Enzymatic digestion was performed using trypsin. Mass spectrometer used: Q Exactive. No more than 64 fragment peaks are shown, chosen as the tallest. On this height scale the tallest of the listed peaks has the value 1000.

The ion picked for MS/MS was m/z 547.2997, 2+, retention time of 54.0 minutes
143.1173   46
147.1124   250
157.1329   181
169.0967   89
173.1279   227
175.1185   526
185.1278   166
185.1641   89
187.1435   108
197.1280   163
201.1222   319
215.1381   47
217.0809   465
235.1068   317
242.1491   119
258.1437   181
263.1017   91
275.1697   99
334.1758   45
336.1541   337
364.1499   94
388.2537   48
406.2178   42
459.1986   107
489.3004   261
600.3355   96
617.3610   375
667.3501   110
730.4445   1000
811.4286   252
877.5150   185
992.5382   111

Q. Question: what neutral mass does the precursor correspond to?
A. Neutral mass: 1092.585 Da; formula: (m/z − 1.00728) × 2.

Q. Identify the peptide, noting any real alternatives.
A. TN[+0.9840]FLQTLQK 99%

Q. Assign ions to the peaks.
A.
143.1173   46 unassigned
147.1124   250 y1
157.1329   181 unassigned
169.0967   89 unassigned
173.1279   227 unassigned
175.1185   526 unassigned
185.1278   166 unassigned
185.1641   89 unassigned
187.1435   108 internal TL-CO
197.1280   163 internal TL-H2O
201.1222   319 unassigned
215.1381   47 internal TL
217.0809   465 b2
235.1068   317 internal N[+0.9840]F-CO
242.1491   119 internal LQ
258.1437   181 y2-NH3
263.1017   91 internal N[+0.9840]F
275.1697   99 y2
334.1758   45 unassigned
336.1541   337 a3
364.1499   94 b3
388.2537   48 y3
406.2178   42 unassigned
459.1986   107 unassigned
489.3004   261 y4
600.3355   96 y5-NH3
617.3610   375 y5
667.3501   110 unassigned
730.4445   1000 y6
811.4286   252 unassigned
877.5150   185 y7
992.5382   111 y8

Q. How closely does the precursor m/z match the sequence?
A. The calculated m/z equals 547.2980; accordingly, the error equals +3.0 ppm.